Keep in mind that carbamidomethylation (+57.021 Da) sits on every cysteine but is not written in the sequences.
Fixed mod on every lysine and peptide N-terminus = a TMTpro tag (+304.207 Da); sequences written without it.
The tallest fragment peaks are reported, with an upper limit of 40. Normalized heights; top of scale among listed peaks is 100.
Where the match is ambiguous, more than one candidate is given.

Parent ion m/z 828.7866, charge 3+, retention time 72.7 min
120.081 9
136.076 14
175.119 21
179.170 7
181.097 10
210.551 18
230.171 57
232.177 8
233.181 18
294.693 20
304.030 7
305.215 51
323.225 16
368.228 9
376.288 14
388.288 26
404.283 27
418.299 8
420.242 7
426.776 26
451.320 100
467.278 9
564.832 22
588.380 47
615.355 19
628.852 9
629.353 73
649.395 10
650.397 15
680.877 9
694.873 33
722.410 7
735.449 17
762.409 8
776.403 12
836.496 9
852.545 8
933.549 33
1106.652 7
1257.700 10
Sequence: KDFEEMYPTFHK
Confidence: 0.99
Modifications: only the fixed ones; Formula: C97[13C]21H177N19[15N]6O30S; Precursor error: +1.6 ppm; Intensity explained: 60%; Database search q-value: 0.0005; Source protein: L-gulonolactone oxidase (Gulo, P10867); Taxon: Rattus norvegicus; Measured neutral mass: 2483.338 Da; Termini: one end was not made by the enzyme; Stretches of unproven order: K1-D2, F3-E4
Peak annotations:
mz,ion
120.081,imm. F
136.076,imm. Y
294.693,y2^2
305.215,tag ion
368.228,y3^2
426.776,b2^2
451.320,y1
467.278,y5^2
564.832,b4^2
588.380,y2
629.353,b5^2
694.873,b6^2
735.449,y3
776.403,b7^2
836.496,y4
852.545,b2
933.549,y5
1257.700,b5

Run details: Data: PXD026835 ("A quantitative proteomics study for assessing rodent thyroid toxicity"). The sample material stems from Rattus norvegicus. The sample: strain: Wistar (RjHan:WI), male; material: liver; fraction: 1. Proteolysis was carried out with trypsin. Note that the data were acquired on Q Exactive HF with HCD fragmentation.